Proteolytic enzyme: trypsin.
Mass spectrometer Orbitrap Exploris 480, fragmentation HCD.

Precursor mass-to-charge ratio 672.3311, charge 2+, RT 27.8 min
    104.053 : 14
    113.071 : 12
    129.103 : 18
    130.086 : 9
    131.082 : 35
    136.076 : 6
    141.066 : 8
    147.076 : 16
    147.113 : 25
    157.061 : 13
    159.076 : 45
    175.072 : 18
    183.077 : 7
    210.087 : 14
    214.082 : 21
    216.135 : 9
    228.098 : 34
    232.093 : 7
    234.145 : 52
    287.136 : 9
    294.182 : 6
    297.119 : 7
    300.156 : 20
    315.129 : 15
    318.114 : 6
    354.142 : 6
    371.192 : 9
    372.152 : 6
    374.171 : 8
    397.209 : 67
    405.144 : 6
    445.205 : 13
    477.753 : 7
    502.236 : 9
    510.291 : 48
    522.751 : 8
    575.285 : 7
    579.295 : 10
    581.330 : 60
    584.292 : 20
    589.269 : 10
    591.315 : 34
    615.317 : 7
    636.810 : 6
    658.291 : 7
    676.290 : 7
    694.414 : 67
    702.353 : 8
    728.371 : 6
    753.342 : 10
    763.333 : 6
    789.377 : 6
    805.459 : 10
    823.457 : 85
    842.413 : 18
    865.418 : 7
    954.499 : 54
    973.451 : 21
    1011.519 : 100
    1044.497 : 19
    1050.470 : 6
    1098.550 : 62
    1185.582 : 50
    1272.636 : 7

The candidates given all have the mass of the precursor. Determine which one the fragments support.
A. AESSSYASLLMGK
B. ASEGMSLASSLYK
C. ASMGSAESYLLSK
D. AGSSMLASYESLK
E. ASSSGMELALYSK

Candidate E, ASSSGMELALYSK. Count the b and y ions that match: 3 for A, 7 for B, 6 for C, 3 for D and 15 for E.

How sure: high, 99%
Peak assignments:
  147.113 y1
  234.145 y2
  397.209 y3
  510.291 y4
  581.330 y5
  694.414 y6
  823.457 y7
  954.499 y8
  477.753 y8 2+
  1011.519 y9
  1098.550 y10
  1185.582 y11
  636.810 y12 2+
  159.076 b2
  763.333 b8
  129.103 y1-H2O
  130.086 y1-NH3
  216.135 y2-H2O
  584.292 y11-H2O 2+
  141.066 b2-H2O
  228.098 b3-H2O
  315.129 b4-H2O
  372.152 b5-H2O
  131.082 a2
  147.076 int. SS-CO
  157.061 int. SS-H2O
  175.072 int. SS
  214.082 int. SSG-H2O
  232.093 int. SSG
  318.114 int. GME
  405.144 int. SGME
  104.053 immonium M
  136.076 immonium Y